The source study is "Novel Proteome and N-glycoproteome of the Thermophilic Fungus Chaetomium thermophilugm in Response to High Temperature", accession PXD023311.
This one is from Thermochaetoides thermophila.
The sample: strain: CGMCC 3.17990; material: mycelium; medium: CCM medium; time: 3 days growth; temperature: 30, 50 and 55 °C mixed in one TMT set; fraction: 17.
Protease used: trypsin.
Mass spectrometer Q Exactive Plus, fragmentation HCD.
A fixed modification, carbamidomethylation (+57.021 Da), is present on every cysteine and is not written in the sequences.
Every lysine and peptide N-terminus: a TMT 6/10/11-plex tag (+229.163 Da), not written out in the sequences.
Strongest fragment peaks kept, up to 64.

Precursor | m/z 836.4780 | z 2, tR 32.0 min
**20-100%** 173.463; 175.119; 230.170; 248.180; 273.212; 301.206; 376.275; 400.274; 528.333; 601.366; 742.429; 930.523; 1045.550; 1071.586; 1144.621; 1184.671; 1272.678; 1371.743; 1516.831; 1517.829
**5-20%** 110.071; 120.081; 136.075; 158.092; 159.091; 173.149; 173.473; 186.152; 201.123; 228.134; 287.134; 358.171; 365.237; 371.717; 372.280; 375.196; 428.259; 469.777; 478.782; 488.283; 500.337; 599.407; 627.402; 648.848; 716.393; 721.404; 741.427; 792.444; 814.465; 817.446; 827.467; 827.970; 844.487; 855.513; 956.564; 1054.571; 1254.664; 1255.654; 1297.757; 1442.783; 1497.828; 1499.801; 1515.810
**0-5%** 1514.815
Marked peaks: 158.092 y1-NH3 | 175.119 y1 | 228.134 internal-VQ | 230.170 whole tag | 273.212 a1 | 287.134 y2-NH3 | 301.206 b1 | 358.171 y3-NH3 | 372.280 a2 | 375.196 y3 | 400.274 b2 | 488.283 y4 | 500.337 a3 | 528.333 b3 | 599.407 a4 | 601.366 y5 | 627.402 b4 | 716.393 y6 | 742.429 b5 | 817.446 y7 | 827.467 precursor-H2O++ | 827.970 precursor-NH3++ | 855.513 b6 | 930.523 y8 | 956.564 b7 | 1045.550 y9 | 1071.586 b8 | 1144.621 y10 | 1184.671 b9 | 1254.664 y11-H2O | 1255.654 y11-NH3 | 1272.678 y11 | 1297.757 b10 | 1371.743 y12 | 1497.828 b12
Likeliest peptide: AVQVDLTDILAER
Conf.: 99%
PTMs: only the fixed ones
Formula: C70[13C]4H127N18[15N]O24
Intensity explained: 70%
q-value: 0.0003
Species: Chaetomium thermophilum
Observed mass: 1670.941 Da
Stretches of unproven order: A11-E12